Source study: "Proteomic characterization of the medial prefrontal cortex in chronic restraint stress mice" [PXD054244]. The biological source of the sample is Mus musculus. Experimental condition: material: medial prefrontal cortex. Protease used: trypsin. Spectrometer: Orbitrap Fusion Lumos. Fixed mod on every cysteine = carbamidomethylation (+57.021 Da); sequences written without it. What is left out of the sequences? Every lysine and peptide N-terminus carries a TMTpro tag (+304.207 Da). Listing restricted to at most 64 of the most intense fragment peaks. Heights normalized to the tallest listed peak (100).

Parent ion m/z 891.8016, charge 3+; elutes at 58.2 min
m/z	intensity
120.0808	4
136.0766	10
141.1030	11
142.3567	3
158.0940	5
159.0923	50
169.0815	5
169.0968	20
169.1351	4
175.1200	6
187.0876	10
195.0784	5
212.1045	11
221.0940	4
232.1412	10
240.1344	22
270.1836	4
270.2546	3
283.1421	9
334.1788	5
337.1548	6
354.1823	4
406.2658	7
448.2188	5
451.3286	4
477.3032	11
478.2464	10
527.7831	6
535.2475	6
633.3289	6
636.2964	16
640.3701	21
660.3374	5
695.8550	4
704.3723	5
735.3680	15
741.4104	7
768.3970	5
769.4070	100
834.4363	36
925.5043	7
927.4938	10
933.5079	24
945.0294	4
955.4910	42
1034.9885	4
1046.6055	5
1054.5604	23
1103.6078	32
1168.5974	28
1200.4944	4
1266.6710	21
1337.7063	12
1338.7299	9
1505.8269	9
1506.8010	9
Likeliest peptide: TAYEWVNPAAYGLVVVTSSEGR (99%)
Matched intensity: 83%
Protein match: E3 ubiquitin-protein ligase HECTD1 (Hectd1, Q69ZR2)
Residues the ladder does not order: P8-A9, S19-E20
Interpreted peaks:
| m/z | ion |
|---|---|
| 769.4070 | b4 |
| 159.0923 | imm. W |
| 955.4910 | b5 |
| 834.4363 | y8 |
| 1103.6078 | y11 |
| 1168.5974 | b7 |
| 933.5079 | y9 |
| 1054.5604 | b6 |
| 240.1344 | PAA internal |
| 1266.6710 | y12 |
| 640.3701 | b3 |
| 169.0968 | PA internal |
| 636.2964 | y6 |
| 735.3680 | y7 |
| 1337.7063 | y13 |
| 477.3032 | b2 |
| 212.1045 | NP internal |
| 141.1030 | PA-CO internal |
| 136.0766 | imm. Y |
| 927.4938 | a5 |
| 232.1412 | y2 |
| 283.1421 | NPA internal |
| 1505.8269 | y15 |
| 406.2658 | b1 |
| 741.4104 | a4 |
| 535.2475 | y5 |
| 175.1200 | y1 |
| 334.1788 | YGL internal |
| 448.2188 | y4 |
| 158.0940 | y1-NH3 |
| 1046.6055 | y10 |
| 270.1836 | GLV internal |
| 354.1823 | NPAA internal |
| 221.0940 | YG internal |